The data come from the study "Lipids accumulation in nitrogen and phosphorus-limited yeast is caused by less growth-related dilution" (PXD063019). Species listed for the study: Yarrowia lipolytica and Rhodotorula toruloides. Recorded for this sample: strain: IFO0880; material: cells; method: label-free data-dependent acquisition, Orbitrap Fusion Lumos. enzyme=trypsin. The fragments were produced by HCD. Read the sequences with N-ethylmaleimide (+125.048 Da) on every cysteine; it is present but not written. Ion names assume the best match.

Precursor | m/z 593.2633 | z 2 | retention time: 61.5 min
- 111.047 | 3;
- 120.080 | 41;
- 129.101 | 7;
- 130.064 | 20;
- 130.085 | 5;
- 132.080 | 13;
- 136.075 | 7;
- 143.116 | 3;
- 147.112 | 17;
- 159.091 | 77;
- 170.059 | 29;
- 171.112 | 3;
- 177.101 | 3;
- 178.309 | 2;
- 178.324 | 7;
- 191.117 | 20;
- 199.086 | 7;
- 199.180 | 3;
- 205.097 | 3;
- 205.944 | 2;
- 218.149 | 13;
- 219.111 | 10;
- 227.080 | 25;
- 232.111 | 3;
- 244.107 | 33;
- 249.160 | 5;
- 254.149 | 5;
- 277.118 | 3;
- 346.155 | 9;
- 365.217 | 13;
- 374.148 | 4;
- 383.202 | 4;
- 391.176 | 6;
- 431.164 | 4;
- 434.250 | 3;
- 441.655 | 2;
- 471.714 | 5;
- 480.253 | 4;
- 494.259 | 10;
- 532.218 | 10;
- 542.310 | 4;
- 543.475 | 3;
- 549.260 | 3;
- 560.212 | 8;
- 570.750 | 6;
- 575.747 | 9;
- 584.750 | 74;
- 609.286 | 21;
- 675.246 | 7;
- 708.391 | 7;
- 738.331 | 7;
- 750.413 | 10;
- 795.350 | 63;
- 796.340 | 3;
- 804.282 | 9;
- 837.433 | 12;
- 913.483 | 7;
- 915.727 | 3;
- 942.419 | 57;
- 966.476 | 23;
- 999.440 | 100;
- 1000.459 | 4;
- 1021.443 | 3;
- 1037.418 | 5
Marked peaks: 147.112 y1, 218.149 y2, 365.217 y3, 494.259 y4, 609.286 y5, 738.331 y6, 795.350 y7, 942.419 y8, 471.714 y8²⁺, 999.440 y9, 244.107 b2, 391.176 b3, 129.101 y1-H2O, 130.085 y1-NH3, 584.750 parent-NH3²⁺, 177.101 int GF-CO, 191.117 int FA-CO, 205.097 int GF, 219.111 int FA, 277.118 int EF, 120.080 imm(F), 159.091 imm(W)
Top candidate: WGFGEDEFAK
Match probability: 99%
Next best: none found
PTMs: none | Backbone bonds with an ion: 9 of 9 | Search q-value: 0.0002 | Neutral mass: 1184.512 Da